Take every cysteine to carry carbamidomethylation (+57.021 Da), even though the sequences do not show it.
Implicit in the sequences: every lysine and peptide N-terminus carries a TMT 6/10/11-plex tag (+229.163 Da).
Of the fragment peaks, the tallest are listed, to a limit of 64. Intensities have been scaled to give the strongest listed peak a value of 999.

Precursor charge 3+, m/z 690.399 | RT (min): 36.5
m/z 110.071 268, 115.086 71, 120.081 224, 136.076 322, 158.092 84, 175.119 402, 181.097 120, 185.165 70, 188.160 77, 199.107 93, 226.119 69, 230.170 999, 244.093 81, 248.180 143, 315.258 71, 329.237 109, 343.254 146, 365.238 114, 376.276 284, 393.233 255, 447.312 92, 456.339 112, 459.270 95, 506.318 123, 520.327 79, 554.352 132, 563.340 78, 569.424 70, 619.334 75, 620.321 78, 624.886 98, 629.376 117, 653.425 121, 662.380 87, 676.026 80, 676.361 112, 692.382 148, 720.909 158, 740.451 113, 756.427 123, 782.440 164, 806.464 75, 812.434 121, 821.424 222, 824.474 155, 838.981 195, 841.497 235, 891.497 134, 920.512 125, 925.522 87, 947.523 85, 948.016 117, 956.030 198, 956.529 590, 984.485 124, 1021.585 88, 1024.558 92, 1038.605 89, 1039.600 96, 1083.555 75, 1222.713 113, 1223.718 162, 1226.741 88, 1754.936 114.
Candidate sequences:
* YLGEEYVKAVGNLR (confidence 99%)
Mods: only the fixed ones | Molecular formula: C89[13C]8H155N21[15N]2O26 | Calculated monoisotopic mass: 2068.1723 Da | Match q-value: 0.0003
Peak labels:
m/z 110.071 268 = ?, 115.086 71 = ?, 120.081 224 = ?, 136.076 322 = immonium Y, 158.092 84 = y1-NH3, 175.119 402 = y1, 181.097 120 = ?, 185.165 70 = ?, 188.160 77 = ?, 199.107 93 = ?, 226.119 69 = ?, 230.170 999 = cleaved tag, 244.093 81 = ?, 248.180 143 = ?, 315.258 71 = ?, 329.237 109 = ?, 343.254 146 = ?, 365.238 114 = a1, 376.276 284 = ?, 393.233 255 = b1, 447.312 92 = ?, 456.339 112 = ?, 459.270 95 = y4, 506.318 123 = b2, 520.327 79 = ?, 554.352 132 = ?, 563.340 78 = b3, 569.424 70 = ?, 619.334 75 = ?, 620.321 78 = ?, 624.886 98 = y9²⁺, 629.376 117 = y6, 653.425 121 = ?, 662.380 87 = ?, 676.026 80 = ?, 676.361 112 = ?, 692.382 148 = b4, 720.909 158 = b8²⁺, 740.451 113 = ?, 756.427 123 = b9²⁺, 782.440 164 = y12²⁺, 806.464 75 = ?, 812.434 121 = ?, 821.424 222 = b5, 824.474 155 = ?, 838.981 195 = y13²⁺, 841.497 235 = ?, 891.497 134 = b12²⁺, 920.512 125 = ?, 925.522 87 = ?, 947.523 85 = ?, 948.016 117 = ?, 956.030 198 = ?, 956.529 590 = ?, 984.485 124 = b6, 1021.585 88 = ?, 1024.558 92 = ?, 1038.605 89 = ?, 1039.600 96 = ?, 1083.555 75 = b7, 1222.713 113 = ?, 1223.718 162 = ?, 1226.741 88 = ?, 1754.936 114 = ?.

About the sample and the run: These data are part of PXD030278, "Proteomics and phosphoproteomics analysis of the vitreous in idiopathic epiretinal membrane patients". Sampled organism(s): Homo sapiens. The digestion used trypsin. These are HCD spectra acquired on Orbitrap Exploris 480.